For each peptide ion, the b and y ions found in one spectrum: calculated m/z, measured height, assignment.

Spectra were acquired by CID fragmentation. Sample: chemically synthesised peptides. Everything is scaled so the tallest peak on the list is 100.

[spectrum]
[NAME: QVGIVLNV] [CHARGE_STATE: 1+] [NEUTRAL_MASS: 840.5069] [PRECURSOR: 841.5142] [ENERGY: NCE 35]
m/z          intensity    assignment
345.213      15           y(3)
398.240      32           b(4)
444.282      27           y(4)
497.308      95           b(5)
557.366      5            y(5)
610.392      98           b(6)
614.387      27           y(6)
713.456      5            y(7)
724.435      100          b(7)

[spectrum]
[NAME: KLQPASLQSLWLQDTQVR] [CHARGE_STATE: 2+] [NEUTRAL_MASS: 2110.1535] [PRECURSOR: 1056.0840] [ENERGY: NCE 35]
m/z          intensity    assignment
370.245      16           b(3)
402.246      5            y(3)
503.294      68           y(4)
538.335      6            b(5)
618.321      25           y(5)
625.367      6            b(6)
738.451      16           b(7)
746.379      43           y(6)
747.427      21           b(13)²⁺
859.463      63           y(7)
866.509      17           b(8)
871.465      29           y(15)²⁺
935.495      6            y(16)²⁺
953.541      10           b(9)
992.037      3            y(17)²⁺
1045.542     67           y(8)
1066.625     11           b(10)
1158.627     24           y(9)
1245.659     56           y(10)
1252.705     19           b(11)
1365.789     17           b(12)
1373.717     36           y(11)
1486.801     16           y(12)
1493.848     10           b(13)
1573.833     22           y(13)
1608.874     33           b(14)
1644.870     5            y(14)
1741.923     100          y(15)
1937.049     5            b(17)

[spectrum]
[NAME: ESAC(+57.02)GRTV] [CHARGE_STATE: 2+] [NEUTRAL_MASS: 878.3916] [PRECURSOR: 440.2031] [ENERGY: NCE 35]
m/z          intensity    assignment
217.082      2            b(2)
219.134      9            y(2)
288.119      3            b(3)
296.647      23           y(5)²⁺
332.166      23           y(6)²⁺
375.235      8            y(3)
375.682      1            y(7)²⁺
381.664      4            b(7)²⁺
432.257      100          y(4)
592.287      13           y(5)
661.272      1            b(6)
663.324      7            y(6)

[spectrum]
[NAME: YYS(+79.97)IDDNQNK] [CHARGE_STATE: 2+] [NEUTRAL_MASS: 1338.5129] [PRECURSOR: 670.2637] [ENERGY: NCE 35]
m/z          intensity    assignment
261.156      7            y(2)
327.134      61           b(2)
367.159      2            y(6)²⁺
389.214      6            y(3)
423.701      2            y(7)²⁺
494.132      19           b(3)
503.257      33           y(4)
588.732      12           y(9)²⁺
607.216      2            b(4)
618.284      28           y(5)
722.243      19           b(5)
733.311      100          y(6)
837.270      18           b(6)
846.395      28           y(7)
951.313      2            b(7)
1013.394     82           y(8)
1079.372     5            b(8)
1176.457     2            y(9)
1193.415     5            b(9)

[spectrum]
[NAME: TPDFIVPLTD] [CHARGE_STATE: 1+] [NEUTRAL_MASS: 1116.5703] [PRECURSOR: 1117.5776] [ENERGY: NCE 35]
m/z          intensity    assignment
445.229      20           y(4)
461.203      6            b(4)
544.298      14           y(5)
574.287      16           b(5)
657.382      2            y(6)
673.356      100          b(6)
770.408      3            b(7)
804.450      2            y(7)
883.492      16           b(8)
984.540      27           b(9)

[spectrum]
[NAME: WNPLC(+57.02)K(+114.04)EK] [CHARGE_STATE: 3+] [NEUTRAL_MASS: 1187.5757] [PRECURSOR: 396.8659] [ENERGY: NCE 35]
m/z          intensity    assignment
147.113      3            y(1)
259.650      3            y(3)²⁺
276.155      10           y(2)
301.130      23           b(2)
339.666      13           y(4)²⁺
444.734      100          y(6)²⁺
457.221      5            b(6)²⁺
501.755      17           y(7)²⁺
511.266      7            b(4)
518.293      19           y(3)
521.742      10           b(7)²⁺
671.297      1            b(5)
678.324      21           y(4)

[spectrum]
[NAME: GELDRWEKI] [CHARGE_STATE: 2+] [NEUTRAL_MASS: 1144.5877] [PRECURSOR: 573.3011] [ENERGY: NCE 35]
m/z          intensity    assignment
187.071      7            b(2)
260.197      14           y(2)
300.155      4            b(3)
366.214      3            y(5)²⁺
389.239      3            y(3)
415.182      9            b(4)
423.727      12           y(6)²⁺
443.706      3            b(7)²⁺
480.269      44           y(7)²⁺
507.754      14           b(8)²⁺
544.790      9            y(8)²⁺
731.420      22           y(5)
757.363      16           b(6)
846.447      9            y(6)
886.405      100          b(7)
959.531      6            y(7)
1014.500     11           b(8)

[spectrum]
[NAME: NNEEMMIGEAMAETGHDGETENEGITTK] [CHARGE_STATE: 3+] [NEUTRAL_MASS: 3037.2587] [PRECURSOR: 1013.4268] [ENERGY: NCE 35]
m/z          intensity    assignment
358.136      2            b(3)
487.178      3            b(4)
519.314      1            y(5)
618.219      4            b(5)
648.356      1            y(6)
715.823      3            y(13)²⁺
744.334      2            y(14)²⁺
749.259      5            b(6)
762.399      2            y(7)
794.858      3            y(15)²⁺
859.379      5            y(16)²⁺
862.343      8            b(7)
873.350      1            b(16)²⁺
891.442      2            y(8)
894.898      12           y(17)²⁺
919.365      2            b(8)
959.374      3            b(18)²⁺
960.418      10           y(18)²⁺
992.490      6            y(9)
995.937      26           y(19)²⁺
1048.407     2            b(9)
1060.458     13           y(20)²⁺
1088.969     100          y(21)²⁺
1119.445     3            b(10)
1145.511     42           y(22)²⁺
1178.554     4            y(11)
1211.031     34           y(23)²⁺
1250.485     2            b(11)
1260.483     1            b(23)²⁺
1276.551     34           y(24)²⁺
1321.522     2            b(12)
1341.072     41           y(25)²⁺
1345.536     2            b(25)²⁺
1396.060     2            b(26)²⁺
1405.594     25           y(26)²⁺

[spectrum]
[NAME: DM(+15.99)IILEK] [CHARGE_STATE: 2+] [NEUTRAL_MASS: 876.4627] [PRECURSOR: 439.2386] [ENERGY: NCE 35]
m/z          intensity    assignment
147.113      8            y(1)
263.070      46           b(2)
276.155      13           y(2)
376.154      25           b(3)
381.725      10           y(6)²⁺
389.239      43           y(3)
489.238      17           b(4)
502.324      39           y(4)
602.322      10           b(5)
615.408      100          y(5)
731.364      16           b(6)

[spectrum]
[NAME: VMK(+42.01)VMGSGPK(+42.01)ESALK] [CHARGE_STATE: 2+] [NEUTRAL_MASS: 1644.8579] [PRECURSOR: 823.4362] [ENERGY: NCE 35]
m/z          intensity    assignment
260.197      2            y(2)
331.234      2            y(3)
401.222      48           b(3)
418.266      14           y(4)
465.233      1            b(9)²⁺
500.290      27           b(4)
547.309      7            y(5)
631.331      33           b(5)
658.323      1            b(12)²⁺
688.352      15           b(6)
708.382      29           y(13)²⁺
717.414      1            y(6)
750.383      1            b(14)²⁺
773.902      5            y(14)²⁺
775.384      19           b(7)
814.467      100          y(7)
832.406      3            b(8)
871.488      54           y(8)
958.520      23           y(9)
1015.542     88           y(10)
1099.564     7            b(10)
1146.582     76           y(11)
1228.606     18           b(11)
1245.651     45           y(12)
1315.638     4            b(12)
1386.676     5            b(13)
1415.756     2            y(13)
1499.760     14           b(14)

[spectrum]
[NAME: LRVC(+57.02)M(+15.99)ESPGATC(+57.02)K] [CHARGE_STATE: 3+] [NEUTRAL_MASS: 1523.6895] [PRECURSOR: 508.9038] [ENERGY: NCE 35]
m/z          intensity    assignment
270.192      2            b(2)
307.143      2            y(2)
317.155      84           y(6)²⁺
338.667      3            b(5)²⁺
360.671      4            y(7)²⁺
403.188      9            b(6)²⁺
408.191      4            y(3)
425.192      3            y(8)²⁺
446.704      100          b(7)²⁺
479.228      4            y(4)
495.231      7            b(8)²⁺
498.710      1            y(9)²⁺
523.742      5            b(9)²⁺
529.292      3            b(4)
536.250      14           y(5)
559.260      3            b(10)²⁺
628.259      2            y(11)²⁺
633.302      95           y(6)
689.799      2            b(12)²⁺
720.334      5            y(7)
805.370      4            b(6)
849.377      1            y(8)
892.402      29           b(7)